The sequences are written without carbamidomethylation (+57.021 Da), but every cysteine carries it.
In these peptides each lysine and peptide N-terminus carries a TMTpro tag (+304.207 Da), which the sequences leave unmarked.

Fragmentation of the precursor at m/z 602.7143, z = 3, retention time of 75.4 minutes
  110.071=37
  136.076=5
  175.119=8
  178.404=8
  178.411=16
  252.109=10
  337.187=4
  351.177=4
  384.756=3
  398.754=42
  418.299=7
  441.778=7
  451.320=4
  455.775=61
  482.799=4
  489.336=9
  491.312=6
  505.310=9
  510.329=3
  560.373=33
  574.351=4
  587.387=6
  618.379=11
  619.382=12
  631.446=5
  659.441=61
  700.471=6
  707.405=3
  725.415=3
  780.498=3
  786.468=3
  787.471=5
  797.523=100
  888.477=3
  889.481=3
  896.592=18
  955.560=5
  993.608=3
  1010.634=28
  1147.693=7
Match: IAAVHNVPLSVLIR
Estimated confidence: 0.99
Close rivals: none found
PTMs: only the fixed ones | Molecular formula: C77[13C]7H145N21[15N]2O20 | Calculated monoisotopic mass: 1805.1212 Da | Mass error: -0.1 ppm | Share of listed intensity explained: 81% | Bond coverage: 10 of 13 | Taxon: Homo sapiens | Order not fixed by the main ion series: S10-I13
Fragment matches: [(797.523, "y7"), (659.441, "b4"), (455.775, "b6++"), (398.754, "b5++"), (110.071, "immonium H"), (560.373, "b3"), (1010.634, "y9"), (896.592, "y8"), (252.109, "int HN"), (505.310, "b7++"), (489.336, "b2"), (175.119, "y1"), (1147.693, "y10"), (418.299, "b1"), (587.387, "y5"), (700.471, "y6"), (631.446, "a4"), (351.177, "int VHN"), (574.351, "y10++"), (510.329, "int PLSVL"), (780.498, "y7-NH3"), (993.608, "y9-NH3")]

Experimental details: Origin (species): Homo sapiens. Sample conditions: strain: HCT116; material: cell lysate; extract: soluble fraction after 48-58 °C heat gradient; multiplexed treatments: water control, O-acetyl-ADP-ribose, ADP-ribose, nicotinamide, NAD, AMP (1 mM each). The enzyme used for digestion was trypsin. Peptides were fragmented with HCD and the spectra were recorded on Orbitrap Fusion Lumos.